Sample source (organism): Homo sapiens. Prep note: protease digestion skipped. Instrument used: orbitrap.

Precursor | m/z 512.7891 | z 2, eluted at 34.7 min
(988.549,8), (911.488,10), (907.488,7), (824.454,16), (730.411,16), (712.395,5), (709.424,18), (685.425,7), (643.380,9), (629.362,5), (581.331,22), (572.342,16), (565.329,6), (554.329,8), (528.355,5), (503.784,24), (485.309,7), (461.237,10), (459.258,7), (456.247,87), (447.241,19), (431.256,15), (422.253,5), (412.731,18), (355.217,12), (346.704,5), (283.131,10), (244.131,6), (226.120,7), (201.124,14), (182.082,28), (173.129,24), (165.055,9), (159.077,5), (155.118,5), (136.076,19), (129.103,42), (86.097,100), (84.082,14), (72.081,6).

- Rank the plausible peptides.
  #1 LSDKKIGTY [confident, 99%]

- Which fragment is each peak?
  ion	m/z
immonium L/I	86.097
y8++	456.247
y1	182.082
a2	173.129
precursor-H2O++	503.784
y5	581.331
immonium Y	136.076
y8-H2O++	447.241
y7++	412.731
y6	709.424
b5	572.342
y7	824.454
immonium K-NH3	84.082
b2	201.124
y6++	355.217
y8	911.488
y2	283.131
b5-H2O	554.329
b6	685.425
int. SDKK	459.258
int. DKKI	485.309
int. DK	244.131
int. GT	159.077
b8++	422.253
y6-NH3++	346.704

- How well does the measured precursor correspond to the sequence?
  The m/z calculates to 512.7873, so the error is +3.5 ppm.

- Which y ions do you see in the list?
  y1, y2, y5, y6, y7 and y8.

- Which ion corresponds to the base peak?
  The signal at m/z 86.097 is annotated immonium L/I: the immonium ion of leucine or isoleucine.

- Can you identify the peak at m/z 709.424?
  m/z 709.424 is labelled y6, which refers to the last 6 residues (KKIGTY), charge 1+.